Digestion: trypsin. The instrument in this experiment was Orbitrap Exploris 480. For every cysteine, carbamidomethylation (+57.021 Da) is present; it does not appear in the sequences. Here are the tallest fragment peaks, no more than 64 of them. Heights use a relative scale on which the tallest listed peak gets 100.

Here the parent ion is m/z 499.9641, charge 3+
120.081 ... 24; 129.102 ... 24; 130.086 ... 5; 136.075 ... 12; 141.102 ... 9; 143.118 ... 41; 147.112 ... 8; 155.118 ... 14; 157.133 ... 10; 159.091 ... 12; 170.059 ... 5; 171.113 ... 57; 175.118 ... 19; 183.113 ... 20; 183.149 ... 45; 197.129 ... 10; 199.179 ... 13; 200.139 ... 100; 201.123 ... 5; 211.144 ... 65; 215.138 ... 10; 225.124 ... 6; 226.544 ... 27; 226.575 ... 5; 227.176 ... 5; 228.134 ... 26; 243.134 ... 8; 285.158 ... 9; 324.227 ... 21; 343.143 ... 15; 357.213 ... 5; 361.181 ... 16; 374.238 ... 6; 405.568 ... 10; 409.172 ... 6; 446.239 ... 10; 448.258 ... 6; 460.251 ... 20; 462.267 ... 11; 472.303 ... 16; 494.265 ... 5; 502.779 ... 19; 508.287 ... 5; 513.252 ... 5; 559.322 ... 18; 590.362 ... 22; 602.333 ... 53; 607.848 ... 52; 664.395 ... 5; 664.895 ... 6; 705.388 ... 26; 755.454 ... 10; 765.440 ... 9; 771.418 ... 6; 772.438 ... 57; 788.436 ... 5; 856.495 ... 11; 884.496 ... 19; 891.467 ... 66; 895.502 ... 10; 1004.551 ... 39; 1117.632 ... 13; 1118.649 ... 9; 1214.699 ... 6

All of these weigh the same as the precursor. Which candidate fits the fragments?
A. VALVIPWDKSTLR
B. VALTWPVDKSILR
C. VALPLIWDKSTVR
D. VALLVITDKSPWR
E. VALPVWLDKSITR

Best fit: C
Totals of matched b and y ions: 5 for A, 5 for B, 14 for C, 5 for D and 7 for E.

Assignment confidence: high
Assignments: 175.118 -> y1 +R, 462.267 -> y4 +STV, 590.362 -> y5 +K, 705.388 -> y6 +D, 891.467 -> y7 +W, 446.239 -> y7(2+), 1004.551 -> y8 +I, 502.779 -> y8(2+), 1117.632 -> y9 +L, 559.322 -> y9(2+), 1214.699 -> y10 +P, 607.848 -> y10(2+), 405.568 -> y10(3+), 664.395 -> y11(2+) +L, 171.113 -> b2 +VA, 494.265 -> y8-NH3(2+), 143.118 -> a2, 324.227 -> int(LPL), 159.091 -> imm W, 664.895 -> y11(2+) isotope